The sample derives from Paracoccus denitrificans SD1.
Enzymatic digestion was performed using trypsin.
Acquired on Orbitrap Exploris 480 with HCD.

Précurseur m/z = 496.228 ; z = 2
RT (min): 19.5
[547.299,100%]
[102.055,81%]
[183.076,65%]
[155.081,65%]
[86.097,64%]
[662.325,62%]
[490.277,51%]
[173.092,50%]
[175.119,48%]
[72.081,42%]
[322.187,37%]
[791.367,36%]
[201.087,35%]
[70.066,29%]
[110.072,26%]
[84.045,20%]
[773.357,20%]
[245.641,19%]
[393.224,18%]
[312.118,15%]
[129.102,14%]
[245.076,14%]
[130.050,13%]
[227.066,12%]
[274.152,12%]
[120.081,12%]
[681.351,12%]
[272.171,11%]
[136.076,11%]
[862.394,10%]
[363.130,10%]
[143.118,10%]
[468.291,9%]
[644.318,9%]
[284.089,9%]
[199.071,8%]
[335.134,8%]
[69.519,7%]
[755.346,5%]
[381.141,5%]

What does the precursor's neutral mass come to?
The calculation (m/z − 1.00728) × 2 returns 990.441 Da.

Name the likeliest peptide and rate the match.
EAEDGPAFR - secure

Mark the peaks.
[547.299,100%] y5
[102.055,81%] a1
[183.076,65%] b2-H2O
[155.081,65%] internal GP
[86.097,64%] unassigned
[662.325,62%] y6
[490.277,51%] y4
[173.092,50%] a2
[175.119,48%] y1
[72.081,42%] unassigned
[322.187,37%] y2
[791.367,36%] y7
[201.087,35%] b2
[70.066,29%] immonium P
[110.072,26%] unassigned
[84.045,20%] immonium E-H2O
[773.357,20%] y7-H2O
[245.641,19%] y4++
[393.224,18%] y3
[312.118,15%] b3-H2O
[129.102,14%] unassigned
[245.076,14%] internal ED
[130.050,13%] unassigned
[227.066,12%] internal ED-H2O
[274.152,12%] y5++
[120.081,12%] immonium F
[681.351,12%] unassigned
[272.171,11%] unassigned
[136.076,11%] unassigned
[862.394,10%] unassigned
[363.130,10%] unassigned
[143.118,10%] unassigned
[468.291,9%] unassigned
[644.318,9%] y6-H2O
[284.089,9%] unassigned
[199.071,8%] unassigned
[335.134,8%] unassigned
[69.519,7%] unassigned
[755.346,5%] unassigned
[381.141,5%] unassigned